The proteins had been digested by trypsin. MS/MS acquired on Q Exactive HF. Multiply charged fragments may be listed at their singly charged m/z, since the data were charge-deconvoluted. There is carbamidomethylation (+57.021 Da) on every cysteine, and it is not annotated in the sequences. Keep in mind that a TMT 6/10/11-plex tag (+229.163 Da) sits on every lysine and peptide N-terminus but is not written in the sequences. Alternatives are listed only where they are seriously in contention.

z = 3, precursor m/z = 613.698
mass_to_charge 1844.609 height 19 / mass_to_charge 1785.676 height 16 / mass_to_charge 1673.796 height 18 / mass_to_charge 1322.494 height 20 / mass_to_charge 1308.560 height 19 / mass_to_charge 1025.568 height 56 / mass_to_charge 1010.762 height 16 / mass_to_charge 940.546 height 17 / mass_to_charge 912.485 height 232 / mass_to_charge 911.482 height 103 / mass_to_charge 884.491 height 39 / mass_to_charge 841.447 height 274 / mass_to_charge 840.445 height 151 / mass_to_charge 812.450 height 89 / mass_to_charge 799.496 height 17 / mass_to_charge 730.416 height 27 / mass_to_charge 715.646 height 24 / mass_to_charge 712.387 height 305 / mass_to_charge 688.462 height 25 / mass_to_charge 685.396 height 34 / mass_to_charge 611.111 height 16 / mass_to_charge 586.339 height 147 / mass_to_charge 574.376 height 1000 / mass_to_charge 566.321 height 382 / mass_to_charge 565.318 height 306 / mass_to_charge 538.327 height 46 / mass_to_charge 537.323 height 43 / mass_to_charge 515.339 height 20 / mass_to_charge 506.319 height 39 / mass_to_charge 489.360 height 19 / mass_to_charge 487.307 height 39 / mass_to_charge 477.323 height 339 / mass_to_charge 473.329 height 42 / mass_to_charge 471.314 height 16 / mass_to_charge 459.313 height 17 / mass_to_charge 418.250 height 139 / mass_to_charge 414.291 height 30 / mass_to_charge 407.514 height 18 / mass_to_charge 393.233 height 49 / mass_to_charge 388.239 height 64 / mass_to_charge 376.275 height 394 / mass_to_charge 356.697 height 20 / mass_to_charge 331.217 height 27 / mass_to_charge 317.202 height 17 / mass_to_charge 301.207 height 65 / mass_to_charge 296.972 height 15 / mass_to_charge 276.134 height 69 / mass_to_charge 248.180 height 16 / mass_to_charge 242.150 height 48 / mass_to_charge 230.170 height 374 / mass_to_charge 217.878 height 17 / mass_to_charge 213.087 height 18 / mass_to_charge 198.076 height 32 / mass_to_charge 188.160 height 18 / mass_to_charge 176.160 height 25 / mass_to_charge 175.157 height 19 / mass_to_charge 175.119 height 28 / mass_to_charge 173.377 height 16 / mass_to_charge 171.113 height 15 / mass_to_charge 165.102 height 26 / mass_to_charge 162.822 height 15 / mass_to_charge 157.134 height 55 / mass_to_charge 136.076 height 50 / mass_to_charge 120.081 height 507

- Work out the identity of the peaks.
  - 376.275: y1
- 477.323: y2
- 574.376: y3
- 331.217: b1
- 418.250: b2
- 565.318: b3
- 712.387: b4
- 840.445: b5
- 911.482: b6
- 459.313: y2-H2O
- 537.323: a3
- 812.450: a5
- 242.150: LQ internal
- 276.134: FQ internal
- 120.081: F immonium
- 230.170: whole tag

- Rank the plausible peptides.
  1) TSFFQALQIPTK	secure